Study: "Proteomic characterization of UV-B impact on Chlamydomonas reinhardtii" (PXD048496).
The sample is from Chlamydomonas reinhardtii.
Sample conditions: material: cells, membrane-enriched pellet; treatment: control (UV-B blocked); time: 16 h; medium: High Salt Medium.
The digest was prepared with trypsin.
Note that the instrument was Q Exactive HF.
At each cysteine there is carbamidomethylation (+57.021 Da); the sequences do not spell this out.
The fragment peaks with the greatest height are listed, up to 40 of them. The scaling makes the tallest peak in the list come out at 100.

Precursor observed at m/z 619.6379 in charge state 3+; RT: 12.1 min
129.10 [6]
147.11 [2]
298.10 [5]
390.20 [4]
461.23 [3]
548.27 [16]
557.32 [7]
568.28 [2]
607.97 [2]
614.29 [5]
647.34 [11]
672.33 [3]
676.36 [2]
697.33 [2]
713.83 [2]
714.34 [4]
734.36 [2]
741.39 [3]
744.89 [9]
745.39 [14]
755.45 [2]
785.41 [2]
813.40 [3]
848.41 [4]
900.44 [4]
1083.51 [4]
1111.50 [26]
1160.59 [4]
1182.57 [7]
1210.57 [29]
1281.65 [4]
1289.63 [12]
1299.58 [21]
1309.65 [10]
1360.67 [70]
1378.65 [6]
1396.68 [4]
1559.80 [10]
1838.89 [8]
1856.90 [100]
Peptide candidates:
1. [-17.0265]-QGEAKAEREEVVSAGGEK (very high)
PTMs: cyclisation to pyroglutamate on the N-terminus
Chemical formula: C76H125N23O31
Monoisotopic mass: 1855.8912 Da
Precursor error: +0.4 ppm
Matched intensity: 84%
Cleavages seen: 11 of 17
Measured neutral mass: 1855.892 Da
Order not fixed by the main ion series: Q1-E3, R8-E10, G15-E17
Identified fragments: 129.10 y1-H2O; 147.11 y1; 298.10 b3; 390.20 y4; 461.23 y5; 548.27 y6; 568.28 b6; 647.34 y7; 672.33 y13-NH3++; 734.36 b14++; 744.89 y14++; 745.39 y14++ iso1; 1083.51 a10; 1111.50 b10; 1160.59 y11; 1182.57 a11; 1210.57 b11; 1281.65 a12; 1289.63 y12; 1309.65 b12; 1360.67 y13; 1378.65 b13-H2O; 1396.68 b13; 1559.80 y15; 1856.90 p